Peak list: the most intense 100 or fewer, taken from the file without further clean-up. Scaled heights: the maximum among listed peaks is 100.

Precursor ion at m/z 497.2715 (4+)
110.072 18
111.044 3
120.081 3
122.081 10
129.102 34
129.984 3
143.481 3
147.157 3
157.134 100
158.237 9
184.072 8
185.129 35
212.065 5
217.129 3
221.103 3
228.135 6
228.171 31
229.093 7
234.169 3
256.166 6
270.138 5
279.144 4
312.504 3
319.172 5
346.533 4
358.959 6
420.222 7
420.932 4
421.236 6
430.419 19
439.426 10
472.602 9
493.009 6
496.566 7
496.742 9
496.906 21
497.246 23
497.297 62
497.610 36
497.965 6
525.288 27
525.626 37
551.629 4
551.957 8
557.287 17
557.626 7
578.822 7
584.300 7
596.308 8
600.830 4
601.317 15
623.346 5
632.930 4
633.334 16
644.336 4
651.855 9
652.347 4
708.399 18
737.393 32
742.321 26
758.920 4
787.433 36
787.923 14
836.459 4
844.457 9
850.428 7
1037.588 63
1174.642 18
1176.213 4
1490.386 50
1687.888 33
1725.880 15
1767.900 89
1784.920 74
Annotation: y3 319.172 | y4 420.222 | y5 557.287 | y5^2+ 279.144 | y8^2+ 421.236 | y10 1037.588 | y10^3+ 346.533 | y11 1174.642 | y12^2+ 651.855 | y13^2+ 708.399 | y13^3+ 472.602 | y14^2+ 758.920 | y15^2+ 787.433 | y15^3+ 525.288 | y16 1687.888 | y16^2+ 844.457 | y17^3+ 601.317 | b2 185.129 | y5-H2O^2+ 270.138 | y11-H2O^2+ 578.822 | y17-NH3 1784.920 | a2 157.134 | precursor-NH3^4+ 493.009 | int LN 228.135 | int VK 228.171 | int NN 229.093 | imm H 110.072 | y15^3+ isotope 525.626
Possible peptides:
* ALNNGTLQHPVKGVHTGSR 99%
Modifications: none; Formula: C84H140N30O26; Calculated monoisotopic mass: 1985.0555 Da; Error: +0.7 ppm; Intensity explained: 50%; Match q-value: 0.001; From protein: Small ribosomal subunit protein uS5 (rpsE, P0A7W3); Location: 75-93; Protein's organism: Escherichia coli

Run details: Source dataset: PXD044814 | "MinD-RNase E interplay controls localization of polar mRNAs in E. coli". The sample was prepared from Escherichia coli. Sample conditions: strain: chi1488 (minicell-producing); material: minicells (cell poles); extract: anti-GFP pull-down of MS2-GFP-bound RNA, on-bead tryptic digest. Peptides were produced with trypsin as the protease. The peptides were measured on Q Exactive Plus. These are deconvoluted peaks, so an ion of higher charge, the precursor included, can appear at its 1+ m/z.